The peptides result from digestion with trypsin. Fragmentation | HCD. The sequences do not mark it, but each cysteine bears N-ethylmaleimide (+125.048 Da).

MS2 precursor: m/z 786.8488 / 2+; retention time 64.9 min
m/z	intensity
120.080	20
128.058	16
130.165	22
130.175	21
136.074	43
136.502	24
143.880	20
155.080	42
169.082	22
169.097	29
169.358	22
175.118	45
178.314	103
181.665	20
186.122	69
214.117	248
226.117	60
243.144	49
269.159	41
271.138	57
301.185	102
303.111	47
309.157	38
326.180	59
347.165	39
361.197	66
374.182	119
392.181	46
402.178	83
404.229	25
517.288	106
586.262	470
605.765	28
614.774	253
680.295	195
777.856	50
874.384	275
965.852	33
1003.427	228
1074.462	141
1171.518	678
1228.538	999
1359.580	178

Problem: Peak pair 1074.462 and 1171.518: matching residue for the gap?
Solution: The difference is 97.056, which corresponds to proline (P), residue mass 97.053.

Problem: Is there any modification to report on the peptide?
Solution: No modification to report.

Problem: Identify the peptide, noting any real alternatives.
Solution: GGVMGPAECEGVWR
Probability correct: 99%
Competing matches: none

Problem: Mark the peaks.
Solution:
155.080 GP internal
169.097 PA internal
175.118 y1
186.122 a3
214.117 b3
226.117 GPA internal
361.197 y2
374.182 a5
402.178 b5
517.288 y4
586.262 y9++
605.765 y10-H2O++
614.774 y10++
680.295 y11++
874.384 y6
1003.427 y7
1074.462 y8
1171.518 y9
1228.538 y10
1359.580 y11

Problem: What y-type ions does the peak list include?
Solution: y1, y2, y4, y6, y7, y8, y9, y10 and y11.

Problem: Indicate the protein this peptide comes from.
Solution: Caffeine-induced death protein 2-domain containing protein (AAT19DRAFT_11760, A0A2S9ZWH2, Rhodotorula toruloides), residues 81 to 94.